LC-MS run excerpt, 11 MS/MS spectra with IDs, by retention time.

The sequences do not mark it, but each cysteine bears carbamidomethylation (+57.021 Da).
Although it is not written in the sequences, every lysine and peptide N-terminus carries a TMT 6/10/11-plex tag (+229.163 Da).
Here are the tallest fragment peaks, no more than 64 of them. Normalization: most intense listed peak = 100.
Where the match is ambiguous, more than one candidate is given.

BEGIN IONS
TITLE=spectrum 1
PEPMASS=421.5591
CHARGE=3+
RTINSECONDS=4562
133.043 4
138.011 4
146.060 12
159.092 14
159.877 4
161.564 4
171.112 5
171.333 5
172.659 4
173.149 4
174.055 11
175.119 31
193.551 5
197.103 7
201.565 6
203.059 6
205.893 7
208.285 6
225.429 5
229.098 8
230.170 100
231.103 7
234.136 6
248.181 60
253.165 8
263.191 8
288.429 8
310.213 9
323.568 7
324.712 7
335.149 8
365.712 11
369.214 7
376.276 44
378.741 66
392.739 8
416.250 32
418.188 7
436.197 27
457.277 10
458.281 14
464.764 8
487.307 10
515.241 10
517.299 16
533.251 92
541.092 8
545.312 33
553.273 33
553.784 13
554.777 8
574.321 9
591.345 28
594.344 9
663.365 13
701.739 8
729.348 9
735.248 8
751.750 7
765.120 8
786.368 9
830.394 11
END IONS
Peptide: WTGRPTCR - secure, 99%
Precursor error: +0.2 ppm; Matched intensity: 41%; From protein: Complement factor H (CFH, P08603); Organism: Homo sapiens; Measured neutral mass: 1261.655 Da
Fragment matches: 133.043 Imm-C(cam), 159.092 Imm-W, 175.119 y1, 230.170 tag ion, 335.149 y2, 365.712 b4^2, 416.250 b1, 418.188 y3-H2O, 436.197 y3, 464.764 b6^2, 515.241 y4-H2O, 517.299 b2, 533.251 y4, 574.321 b3, 729.348 y6-NH3, 830.394 y7-NH3

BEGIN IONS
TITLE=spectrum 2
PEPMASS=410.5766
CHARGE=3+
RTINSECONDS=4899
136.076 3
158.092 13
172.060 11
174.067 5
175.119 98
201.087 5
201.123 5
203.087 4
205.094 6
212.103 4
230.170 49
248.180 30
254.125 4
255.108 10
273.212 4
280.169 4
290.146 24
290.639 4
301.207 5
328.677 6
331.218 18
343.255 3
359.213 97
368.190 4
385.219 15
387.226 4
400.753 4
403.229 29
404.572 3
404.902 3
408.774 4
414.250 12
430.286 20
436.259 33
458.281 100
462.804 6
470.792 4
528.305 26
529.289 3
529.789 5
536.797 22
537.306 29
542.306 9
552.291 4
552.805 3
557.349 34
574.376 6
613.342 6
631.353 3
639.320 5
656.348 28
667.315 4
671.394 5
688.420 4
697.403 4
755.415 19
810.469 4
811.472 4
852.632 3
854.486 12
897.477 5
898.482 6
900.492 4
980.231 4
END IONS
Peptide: EVVNRLDR - secure, 99%
Precursor error: -0.9 ppm; Matched intensity: 73%; From protein: High mobility group protein 20A (HMG20A, Q9NP66); Organism: Homo sapiens; Measured neutral mass: 1228.708 Da
Fragment matches: 158.092 y1-NH3, 175.119 y1, 230.170 tag ion, 280.169 y4^2, 290.146 y2, 328.677 y5-NH3^2, 331.218 a1, 359.213 b1, 385.219 y3-H2O, 403.229 y3, 404.572 precursor-H2O^3, 404.902 precursor-NH3^3, 414.250 b5^2, 430.286 a2, 436.259 y7^2, 458.281 b2, 470.792 b6^2, 528.305 b7^2, 542.306 y4-NH3, 557.349 b3, 656.348 y5-NH3, 671.394 b4, 755.415 y6-NH3, 810.469 b5-NH3, 854.486 y7-NH3

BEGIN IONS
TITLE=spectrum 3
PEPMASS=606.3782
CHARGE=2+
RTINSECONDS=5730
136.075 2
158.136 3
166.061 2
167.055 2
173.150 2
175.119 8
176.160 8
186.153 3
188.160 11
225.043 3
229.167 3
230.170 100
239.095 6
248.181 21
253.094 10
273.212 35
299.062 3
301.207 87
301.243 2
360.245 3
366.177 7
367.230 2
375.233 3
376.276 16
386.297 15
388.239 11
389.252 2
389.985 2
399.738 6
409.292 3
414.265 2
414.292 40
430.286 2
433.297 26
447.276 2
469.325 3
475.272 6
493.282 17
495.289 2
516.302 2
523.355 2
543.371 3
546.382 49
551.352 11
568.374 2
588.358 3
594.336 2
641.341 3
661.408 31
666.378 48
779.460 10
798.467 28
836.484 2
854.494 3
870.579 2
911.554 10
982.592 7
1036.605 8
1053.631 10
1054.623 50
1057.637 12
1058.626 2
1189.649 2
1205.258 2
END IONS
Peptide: AIHDLGK - secure, 99%
Precursor error: -1.7 ppm; Matched intensity: 68%; From protein: Protein HTATIP2 (HTATIP2, Q9BUP3); Organism: Homo sapiens; Measured neutral mass: 1210.742 Da
Fragment matches: 230.170 tag ion, 253.094 internal-HD, 273.212 a1, 301.207 b1, 366.177 internal-IHD, 376.276 y1, 386.297 a2, 399.738 y5^2, 414.292 b2, 433.297 y2, 447.276 y6-H2O^2, 523.355 a3, 546.382 y3, 551.352 b3, 661.408 y4, 666.378 b4, 779.460 b5, 798.467 y5, 836.484 b6, 911.554 y6

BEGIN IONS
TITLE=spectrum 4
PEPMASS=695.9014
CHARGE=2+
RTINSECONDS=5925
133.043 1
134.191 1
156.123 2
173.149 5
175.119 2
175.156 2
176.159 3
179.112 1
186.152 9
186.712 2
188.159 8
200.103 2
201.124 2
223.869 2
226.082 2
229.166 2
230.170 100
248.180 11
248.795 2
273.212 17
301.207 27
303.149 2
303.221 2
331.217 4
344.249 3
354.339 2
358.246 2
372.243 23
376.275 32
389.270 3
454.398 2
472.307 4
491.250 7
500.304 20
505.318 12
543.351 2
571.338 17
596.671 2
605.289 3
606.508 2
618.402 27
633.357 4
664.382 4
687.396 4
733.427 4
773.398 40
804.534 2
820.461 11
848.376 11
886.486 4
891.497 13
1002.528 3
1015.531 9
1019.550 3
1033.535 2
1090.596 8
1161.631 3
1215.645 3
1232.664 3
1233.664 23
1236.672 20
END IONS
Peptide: AAQASDLEK - secure, 99%
Precursor error: +0.9 ppm; Matched intensity: 69%; From protein: Transaldolase (TALDO1, P37837); Organism: Homo sapiens; Measured neutral mass: 1389.788 Da
Fragment matches: 200.103 internal-AQ, 230.170 tag ion, 273.212 a1, 301.207 b1, 344.249 a2, 372.243 b2, 376.275 y1, 472.307 a3, 500.304 b3, 505.318 y2, 571.338 b4, 618.402 y3, 733.427 y4, 773.398 b6, 820.461 y5, 886.486 b7, 891.497 y6, 1002.528 y7-NH3, 1015.531 b8, 1019.550 y7, 1090.596 y8

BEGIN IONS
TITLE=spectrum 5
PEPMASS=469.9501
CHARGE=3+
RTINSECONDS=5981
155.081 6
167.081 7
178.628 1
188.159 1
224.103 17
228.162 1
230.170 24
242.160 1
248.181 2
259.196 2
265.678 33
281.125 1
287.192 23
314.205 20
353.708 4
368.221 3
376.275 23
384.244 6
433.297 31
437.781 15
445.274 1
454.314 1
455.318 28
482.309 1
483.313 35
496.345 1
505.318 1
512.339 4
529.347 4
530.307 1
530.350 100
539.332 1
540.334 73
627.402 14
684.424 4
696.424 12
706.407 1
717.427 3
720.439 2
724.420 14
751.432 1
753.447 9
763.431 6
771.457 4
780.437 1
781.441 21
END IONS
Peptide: GPVGPSGPPGK - secure, 99%
Precursor error: -0.2 ppm; Matched intensity: 87%; From protein: Collagen alpha-1(III) chain (COL3A1, P02461); Organism: Homo sapiens; Measured neutral mass: 1406.828 Da
Fragment matches: 155.081 internal-GP, 230.170 tag ion, 259.196 a1, 265.678 y3^2, 287.192 b1, 314.205 y4^2, 376.275 y1, 384.244 b2, 433.297 y2, 455.318 a3, 483.313 b3, 512.339 y3-H2O, 530.350 y3, 540.334 b4, 627.402 y4, 684.424 y5, 696.424 a6, 706.407 b6-H2O, 724.420 b6, 753.447 y6-H2O, 763.431 b7-H2O, 771.457 y6, 781.441 b7

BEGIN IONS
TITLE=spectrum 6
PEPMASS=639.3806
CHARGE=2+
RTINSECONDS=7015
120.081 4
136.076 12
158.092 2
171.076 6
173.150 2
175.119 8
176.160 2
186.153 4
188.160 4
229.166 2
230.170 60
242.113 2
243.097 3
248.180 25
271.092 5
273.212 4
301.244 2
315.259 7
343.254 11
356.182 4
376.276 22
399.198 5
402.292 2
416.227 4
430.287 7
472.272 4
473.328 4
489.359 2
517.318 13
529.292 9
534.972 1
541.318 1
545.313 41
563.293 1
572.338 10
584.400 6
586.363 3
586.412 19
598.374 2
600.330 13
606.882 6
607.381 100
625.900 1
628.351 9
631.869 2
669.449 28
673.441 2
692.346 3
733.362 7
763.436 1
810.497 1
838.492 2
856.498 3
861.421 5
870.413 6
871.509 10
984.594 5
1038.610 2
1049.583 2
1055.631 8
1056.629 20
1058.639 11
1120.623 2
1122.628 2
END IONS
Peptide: LSDM(+15.99)PLK - secure, 98%
Precursor error: -0.0 ppm; Matched intensity: 59%; From protein: UDP-glucose:glycoprotein glucosyltransferase 1 (UGGT1, Q9NYU2); Organism: Homo sapiens; Measured neutral mass: 1276.747 Da
Fragment matches: 230.170 tag ion, 315.259 a1, 343.254 b1, 376.276 y1, 402.292 a2, 416.227 y5-NH3^2, 430.287 b2, 489.359 y2, 517.318 a3, 545.313 b3, 586.412 y3, 607.381 precursor-CH4SO^2, 628.351 b4-CH4SO, 669.449 y4-CH4SO, 692.346 b4, 838.492 b6-CH4SO, 871.509 y6-CH4SO

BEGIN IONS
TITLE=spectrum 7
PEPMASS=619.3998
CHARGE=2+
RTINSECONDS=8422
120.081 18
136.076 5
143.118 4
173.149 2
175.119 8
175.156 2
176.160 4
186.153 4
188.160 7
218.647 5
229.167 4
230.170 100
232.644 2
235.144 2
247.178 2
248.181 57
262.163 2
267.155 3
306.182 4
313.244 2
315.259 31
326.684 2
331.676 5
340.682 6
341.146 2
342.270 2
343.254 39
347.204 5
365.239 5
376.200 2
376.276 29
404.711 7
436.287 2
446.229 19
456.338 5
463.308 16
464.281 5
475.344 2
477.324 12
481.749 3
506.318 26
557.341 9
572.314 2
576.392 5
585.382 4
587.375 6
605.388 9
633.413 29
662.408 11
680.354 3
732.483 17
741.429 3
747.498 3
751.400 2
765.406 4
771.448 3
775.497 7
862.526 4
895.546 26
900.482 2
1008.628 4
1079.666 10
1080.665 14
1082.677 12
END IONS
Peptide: IYVGLSK - secure, 99%
Precursor error: +0.2 ppm; Matched intensity: 56%; From protein: SWI/SNF-related matrix-associated actin-dependent regulator of chromatin subfamily A member 5 (SMARCA5, O60264); Organism: Homo sapiens; Measured neutral mass: 1236.785 Da
Fragment matches: 136.076 Imm-Y, 230.170 tag ion, 315.259 a1, 343.254 b1, 376.276 y1, 463.308 y2, 506.318 b2, 576.392 y3, 587.375 b3-H2O, 605.388 b3, 633.413 y4, 662.408 b4, 732.483 y5, 747.498 a5, 775.497 b5, 862.526 b6, 895.546 y6

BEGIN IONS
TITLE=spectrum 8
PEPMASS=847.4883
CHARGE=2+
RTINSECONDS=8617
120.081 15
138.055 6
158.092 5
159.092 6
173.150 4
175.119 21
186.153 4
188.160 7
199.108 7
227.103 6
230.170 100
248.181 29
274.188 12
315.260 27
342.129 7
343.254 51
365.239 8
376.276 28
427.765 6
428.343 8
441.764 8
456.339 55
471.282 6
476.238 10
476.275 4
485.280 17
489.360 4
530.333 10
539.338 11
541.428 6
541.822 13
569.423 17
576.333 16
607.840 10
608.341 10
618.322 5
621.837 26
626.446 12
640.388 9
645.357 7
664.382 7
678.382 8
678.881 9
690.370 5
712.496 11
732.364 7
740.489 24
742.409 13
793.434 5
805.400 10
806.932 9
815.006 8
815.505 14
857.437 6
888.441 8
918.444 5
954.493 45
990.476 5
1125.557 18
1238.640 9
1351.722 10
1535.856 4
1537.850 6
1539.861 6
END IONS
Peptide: ILIGNPGCTYK - secure, 99%
Precursor error: -1.1 ppm; Matched intensity: 51%; From protein: Alpha-ketoglutarate-dependent dioxygenase FTO (FTO, Q9C0B1); Organism: Homo sapiens; Measured neutral mass: 1692.962 Da
Fragment matches: 230.170 tag ion, 315.260 a1, 343.254 b1, 376.276 y1, 428.343 a2, 456.339 b2, 539.338 y2, 541.428 a3, 569.423 b3, 626.446 b4, 640.388 y3, 712.496 a5, 740.489 b5, 857.437 y5, 954.493 y6, 1125.557 y8, 1238.640 y9, 1351.722 y10

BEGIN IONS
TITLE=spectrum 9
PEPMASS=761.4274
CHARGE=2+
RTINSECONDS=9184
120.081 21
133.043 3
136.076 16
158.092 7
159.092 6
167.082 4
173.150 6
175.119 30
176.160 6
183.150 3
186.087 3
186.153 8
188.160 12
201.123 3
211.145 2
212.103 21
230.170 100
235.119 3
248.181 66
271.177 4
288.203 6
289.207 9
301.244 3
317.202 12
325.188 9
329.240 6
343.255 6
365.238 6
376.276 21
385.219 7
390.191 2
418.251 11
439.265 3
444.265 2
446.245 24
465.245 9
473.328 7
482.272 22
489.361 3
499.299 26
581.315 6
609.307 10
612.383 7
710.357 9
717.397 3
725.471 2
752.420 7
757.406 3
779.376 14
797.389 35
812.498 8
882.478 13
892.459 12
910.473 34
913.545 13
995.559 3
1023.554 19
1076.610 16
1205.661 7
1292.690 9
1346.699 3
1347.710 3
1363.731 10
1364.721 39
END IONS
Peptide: SEYTSLIPNLR - secure, 99%
Precursor error: +0.1 ppm; Matched intensity: 66%; From protein: Low-density lipoprotein receptor (LDLR, P01130); Organism: Homo sapiens; Measured neutral mass: 1520.840 Da
Fragment matches: 136.076 Imm-Y, 158.092 y1-NH3, 175.119 y1, 183.150 internal-IP-CO, 201.123 internal-SL, 211.145 internal-IP, 212.103 internal-PN, 230.170 tag ion, 271.177 y2-NH3, 288.203 y2, 289.207 a1, 317.202 b1, 325.188 internal-IPN, 385.219 y3-NH3, 418.251 a2, 446.245 b2, 482.272 y4-NH3, 499.299 y4, 581.315 a3, 609.307 b3, 612.383 y5, 710.357 b4, 725.471 y6, 752.420 precursor-H2O^2, 779.376 b5-H2O, 797.389 b5, 812.498 y7, 882.478 a6, 892.459 b6-H2O, 910.473 b6, 913.545 y8, 995.559 a7, 1023.554 b7, 1076.610 y9, 1205.661 y10

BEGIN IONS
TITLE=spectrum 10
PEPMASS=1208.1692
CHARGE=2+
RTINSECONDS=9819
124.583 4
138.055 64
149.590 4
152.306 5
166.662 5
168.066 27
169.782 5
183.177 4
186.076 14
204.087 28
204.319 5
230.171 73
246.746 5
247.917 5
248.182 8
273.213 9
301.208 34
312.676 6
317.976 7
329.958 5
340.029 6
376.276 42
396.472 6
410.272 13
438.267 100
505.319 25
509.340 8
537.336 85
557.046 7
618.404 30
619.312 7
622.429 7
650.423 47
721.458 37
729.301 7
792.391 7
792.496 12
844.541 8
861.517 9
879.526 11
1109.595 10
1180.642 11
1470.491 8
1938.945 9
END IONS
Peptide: AHVLAASVEQATENFLEK - secure, 99%
Precursor error: +1.1 ppm; Matched intensity: 67%; From protein: Catenin alpha-1 (CTNNA1, P35221); Organism: Homo sapiens; Measured neutral mass: 2414.324 Da
Fragment matches: 230.171 tag ion, 273.213 a1, 301.208 b1, 376.276 y1, 410.272 a2, 438.267 b2, 505.319 y2, 509.340 a3, 537.336 b3, 618.404 y3, 622.429 a4, 650.423 b4, 721.458 b5, 792.496 b6, 861.517 b7-H2O, 879.526 b7, 1180.642 y8

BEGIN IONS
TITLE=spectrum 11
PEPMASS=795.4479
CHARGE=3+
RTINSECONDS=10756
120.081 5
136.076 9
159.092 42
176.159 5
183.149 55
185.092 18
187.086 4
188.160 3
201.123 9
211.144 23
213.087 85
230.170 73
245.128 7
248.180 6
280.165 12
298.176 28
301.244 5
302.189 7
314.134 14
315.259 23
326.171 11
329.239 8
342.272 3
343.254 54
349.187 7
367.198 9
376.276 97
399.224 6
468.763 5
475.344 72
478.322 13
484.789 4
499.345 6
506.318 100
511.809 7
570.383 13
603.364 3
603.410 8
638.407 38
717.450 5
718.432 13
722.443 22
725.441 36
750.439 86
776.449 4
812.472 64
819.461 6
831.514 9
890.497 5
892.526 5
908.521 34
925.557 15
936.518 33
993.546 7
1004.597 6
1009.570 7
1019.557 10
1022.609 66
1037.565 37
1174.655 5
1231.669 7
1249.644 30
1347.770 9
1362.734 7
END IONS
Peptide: IYPFWTPDIPLSSYVK - secure, 99%
Precursor error: -0.6 ppm; Matched intensity: 88%; From protein: Tetratricopeptide repeat protein 38 (TTC38, Q5R3I4); Organism: Homo sapiens; Measured neutral mass: 2383.322 Da
Fragment matches: 120.081 Imm-F, 136.076 Imm-Y, 159.092 Imm-W, 183.149 internal-IP-CO, 185.092 internal-PD-CO, 201.123 internal-LS, 211.144 internal-IP, 213.087 internal-PD, 230.170 tag ion, 245.128 internal-PF, 280.165 internal-PLS-H2O, 298.176 internal-PLS, 314.134 internal-TPD, 315.259 a1, 326.171 internal-PDI, 343.254 b1, 376.276 y1, 475.344 y2, 478.322 a2, 506.318 b2, 511.809 y7^2, 638.407 y3, 722.443 a4, 725.441 y4, 750.439 b4, 812.472 y5, 908.521 y6-NH3, 925.557 y6, 936.518 b5, 1004.597 y7-H2O, 1009.570 a6, 1019.557 b6-H2O, 1022.609 y7, 1037.565 b6, 1249.644 b8, 1347.770 y10, 1362.734 b9

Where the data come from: The sample is from Homo sapiens. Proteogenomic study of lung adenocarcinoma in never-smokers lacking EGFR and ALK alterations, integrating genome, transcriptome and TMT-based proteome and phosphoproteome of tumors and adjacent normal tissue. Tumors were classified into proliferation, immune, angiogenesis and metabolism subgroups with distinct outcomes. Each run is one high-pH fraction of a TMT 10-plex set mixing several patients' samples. Conditions of this sample: material: lung tissue; clinical group: never-smoker lung adenocarcinoma without EGFR or ALK alteration; extract: tryptic peptides, high-pH reversed-phase fraction, global proteome; fraction: 4. Enzyme used for proteolysis: trypsin. The peptide ions were fragmented by HCD; the mass spectrometer was Q Exactive.